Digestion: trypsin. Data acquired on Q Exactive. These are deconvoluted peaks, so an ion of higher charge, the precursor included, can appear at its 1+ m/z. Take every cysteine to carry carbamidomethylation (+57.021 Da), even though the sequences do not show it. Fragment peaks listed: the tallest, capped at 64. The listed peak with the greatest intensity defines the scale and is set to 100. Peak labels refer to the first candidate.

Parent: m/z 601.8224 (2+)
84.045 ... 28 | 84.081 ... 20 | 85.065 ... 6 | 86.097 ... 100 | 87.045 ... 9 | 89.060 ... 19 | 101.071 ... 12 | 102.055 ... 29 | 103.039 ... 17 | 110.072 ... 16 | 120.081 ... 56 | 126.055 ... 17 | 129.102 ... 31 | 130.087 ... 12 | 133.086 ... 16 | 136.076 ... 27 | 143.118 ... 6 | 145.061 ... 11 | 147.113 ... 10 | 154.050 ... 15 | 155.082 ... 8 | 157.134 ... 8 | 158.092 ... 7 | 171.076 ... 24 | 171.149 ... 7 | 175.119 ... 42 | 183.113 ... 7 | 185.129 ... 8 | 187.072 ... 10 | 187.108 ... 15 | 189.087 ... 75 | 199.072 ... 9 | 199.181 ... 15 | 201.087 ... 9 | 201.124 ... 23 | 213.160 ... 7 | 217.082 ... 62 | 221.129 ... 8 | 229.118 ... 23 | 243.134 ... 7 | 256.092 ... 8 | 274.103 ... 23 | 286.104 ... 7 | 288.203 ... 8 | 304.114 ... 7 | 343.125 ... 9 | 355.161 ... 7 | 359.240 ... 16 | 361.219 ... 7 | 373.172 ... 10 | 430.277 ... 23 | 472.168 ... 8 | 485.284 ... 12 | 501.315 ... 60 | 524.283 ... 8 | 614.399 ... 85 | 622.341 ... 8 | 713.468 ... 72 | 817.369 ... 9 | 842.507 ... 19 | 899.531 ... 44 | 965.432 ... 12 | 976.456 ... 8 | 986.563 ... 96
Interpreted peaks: 175.119 = y(1) +R, 288.203 = y(2) +I, 359.240 = y(3) +A, 430.277 = y(4) +A, 501.315 = y(5) +A, 614.399 = y(6) +L, 713.468 = y(7) +V, 842.507 = y(8) +E, 899.531 = y(9) +G, 986.563 = y(10) +S, 217.082 = b(2) +SE, 304.114 = b(3) +S, 158.092 = y(1)-NH3, 199.072 = b(2)-H2O, 286.104 = b(3)-H2O, 343.125 = b(4)-H2O, 472.168 = b(5)-H2O, 189.087 = a(2), 145.061 = internal SG, 157.134 = internal LA-CO, 185.129 = internal LA, 187.072 = internal GE, 201.124 = internal EV-CO, 213.160 = internal VL, 229.118 = internal EV, 256.092 = internal ESG-H2O, 274.103 = internal ESG, 373.172 = internal SGEV, 84.045 = Imm-E-H2O, 86.097 = Imm-L/I, 102.055 = Imm-E
Possible peptides:
- SESGEVLAAAIR | secure, 99%
Precursor error: -0.0 ppm; Cleavages seen: 10 of 11; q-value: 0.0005; Neutral mass: 1201.630 Da